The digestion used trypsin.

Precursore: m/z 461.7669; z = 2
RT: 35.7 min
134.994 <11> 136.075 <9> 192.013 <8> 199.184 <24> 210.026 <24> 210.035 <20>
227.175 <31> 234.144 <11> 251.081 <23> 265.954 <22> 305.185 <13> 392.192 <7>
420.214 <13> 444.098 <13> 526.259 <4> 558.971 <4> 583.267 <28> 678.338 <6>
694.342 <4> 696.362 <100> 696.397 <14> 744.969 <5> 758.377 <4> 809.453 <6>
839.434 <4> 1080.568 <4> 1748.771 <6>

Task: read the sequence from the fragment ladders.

A neutral mass of 921.519 Da follows from the precursor at m/z 461.7669 with charge 2+.

y ladder from the C-terminus, baseline water + proton = 19.018:
y2 234.144: +215.126 = a gap that could be K + S
y3 305.185: +71.041 = A
y4 420.214: +115.029 = D
y5 583.267: +163.053 = Y
y6 696.362: +113.095 = L/I
y7 809.453: +113.091 = L/I
Delta (MH+ - last y): 113.07 = L/I

Partial sequence: LLLYDA[gap 215.126]. Read L as L or I.

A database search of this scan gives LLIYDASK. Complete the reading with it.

215.126: SK, 215.127 by calculation
The whole peptide comes to 921.517 Da, against 921.519 measured.

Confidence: near certain
Ion assignments: 234.144 = y_2, 305.185 = y_3, 420.214 = y_4, 583.267 = y_5, 696.362 = y_6, 809.453 = y_7, 227.175 = b_2, 678.338 = y_6-H2O, 199.184 = a_2, 136.075 = immonium Y